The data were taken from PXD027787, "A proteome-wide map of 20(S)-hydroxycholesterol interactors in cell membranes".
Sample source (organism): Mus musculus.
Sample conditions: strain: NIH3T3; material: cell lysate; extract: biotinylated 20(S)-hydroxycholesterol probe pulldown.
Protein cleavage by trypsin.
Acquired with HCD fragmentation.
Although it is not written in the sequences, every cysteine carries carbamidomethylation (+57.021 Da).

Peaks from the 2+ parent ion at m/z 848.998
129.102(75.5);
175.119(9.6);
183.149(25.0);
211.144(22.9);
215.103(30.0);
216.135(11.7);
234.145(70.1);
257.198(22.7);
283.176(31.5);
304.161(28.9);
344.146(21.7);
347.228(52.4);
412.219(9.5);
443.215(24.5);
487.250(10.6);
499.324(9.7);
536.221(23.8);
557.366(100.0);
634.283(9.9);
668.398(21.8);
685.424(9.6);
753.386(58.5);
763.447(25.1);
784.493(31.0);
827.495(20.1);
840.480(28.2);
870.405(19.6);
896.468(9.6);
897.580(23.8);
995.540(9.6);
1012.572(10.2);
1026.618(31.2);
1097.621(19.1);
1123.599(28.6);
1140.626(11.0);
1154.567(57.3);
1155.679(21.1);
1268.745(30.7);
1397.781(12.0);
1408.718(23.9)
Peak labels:
- y2 +SK, 234.145
- y3 +I, 347.228
- y5 +PI, 557.366
- y6 +Q, 685.424
- y7 +V, 784.493
- y8 +I, 897.580
- y9 +E, 1026.618
- y11 +LE, 1268.745
- y12 +E, 1397.781
- y13²⁺ +K, 763.447
- b8, 1012.572
- b9 +Q, 1140.626
- y1-H2O, 129.102
- y2-H2O, 216.135
- y6-NH3, 668.398
- b2-NH3, 283.176
- b3-NH3, 412.219
- b7-NH3, 896.468
- b8-NH3, 995.540
- b9-NH3, 1123.599
- p-NH3²⁺, 840.480
- internal PI-CO, 183.149
- internal PI, 211.144
Best match: [Carbamyl]-KKELEEIVQPIISK
Reliability: 0.90
PTMs: carbamylation on the N-terminus | Formula: C76H133N19O24 | Theoretical neutral mass: 1695.9771 Da | Organism: Mus musculus | Measured neutral mass: 1695.981 Da